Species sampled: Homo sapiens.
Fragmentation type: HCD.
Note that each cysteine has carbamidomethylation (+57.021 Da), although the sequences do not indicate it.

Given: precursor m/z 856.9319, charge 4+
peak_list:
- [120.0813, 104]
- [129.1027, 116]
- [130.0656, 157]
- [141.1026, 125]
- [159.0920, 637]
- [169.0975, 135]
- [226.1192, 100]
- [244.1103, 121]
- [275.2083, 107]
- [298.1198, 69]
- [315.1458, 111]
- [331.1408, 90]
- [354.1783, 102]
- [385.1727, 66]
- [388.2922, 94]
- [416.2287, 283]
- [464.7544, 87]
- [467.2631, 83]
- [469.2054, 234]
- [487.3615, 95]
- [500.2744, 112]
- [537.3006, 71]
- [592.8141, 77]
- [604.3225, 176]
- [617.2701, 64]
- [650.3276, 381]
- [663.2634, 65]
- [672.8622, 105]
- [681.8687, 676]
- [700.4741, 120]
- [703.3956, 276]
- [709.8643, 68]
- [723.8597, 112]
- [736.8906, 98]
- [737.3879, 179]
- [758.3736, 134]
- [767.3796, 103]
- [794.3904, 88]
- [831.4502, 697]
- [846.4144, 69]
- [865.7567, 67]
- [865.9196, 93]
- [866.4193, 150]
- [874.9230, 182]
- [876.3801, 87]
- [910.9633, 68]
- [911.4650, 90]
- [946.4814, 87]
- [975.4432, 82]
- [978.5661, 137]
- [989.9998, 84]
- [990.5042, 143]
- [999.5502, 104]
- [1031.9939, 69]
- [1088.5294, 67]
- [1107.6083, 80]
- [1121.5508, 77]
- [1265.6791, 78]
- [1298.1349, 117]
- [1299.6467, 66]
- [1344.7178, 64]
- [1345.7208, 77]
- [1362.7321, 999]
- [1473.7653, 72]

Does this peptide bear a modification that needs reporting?
No.

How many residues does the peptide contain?
32 residues in total.

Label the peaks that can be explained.
120.0813: immonium F, 129.1027: y1-H2O, 141.1026: a2, 159.0920: immonium W, 169.0975: b2, 226.1192: b3, 244.1103: internal GW, 275.2083: y2, 315.1458: internal WQ, 331.1408: internal SGW, 354.1783: internal QPAG, 385.1727: internal PGTE, 388.2922: y3, 416.2287: b8++, 464.7544: b9++, 467.2631: b5, 469.2054: internal PAGQD, 487.3615: y4, 500.2744: b10++, 592.8141: b12++, 604.3225: b6, 650.3276: b13++, 663.2634: internal PGTEYD, 672.8622: y12-H2O++, 681.8687: y12++, 700.4741: y6, 703.3956: b7, 723.8597: b14++, 736.8906: y13-H2O++, 737.3879: y13-NH3++, 758.3736: b15-H2O++, 767.3796: b15++, 794.3904: b16-NH3++, 831.4502: b8, 846.4144: b17++, 865.9196: b18-H2O++, 866.4193: b18-NH3++, 874.9230: b18++, 910.9633: y16++, 911.4650: y16++ 13C, 946.4814: y17++, 978.5661: y8, 989.9998: y18++, 990.5042: y18++ 13C, 1031.9939: b20++, 1107.6083: y9, 1265.6791: y11, 1299.6467: b13, 1344.7178: y12-H2O, 1345.7208: y12-H2O 13C, 1362.7321: y12, 1473.7653: y13-NH3

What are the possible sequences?
  PAGLQHVQPAGQDFSASGWQPGTEYDNVVLKK [99%]

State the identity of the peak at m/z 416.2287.
m/z 416.2287 is b8++: the first 8 residues (PAGLQHVQ), charge 2+.

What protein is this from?
Docking protein 2 (DOK2, O60496), residues 378 to 409.

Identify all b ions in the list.
b2, b3, b5, b6, b7, b8, b9, b10, b12, b13, b14, b15, b17, b18 and b20.

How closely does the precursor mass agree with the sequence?
From the calculated m/z, 856.9285, an error of +4.0 ppm follows.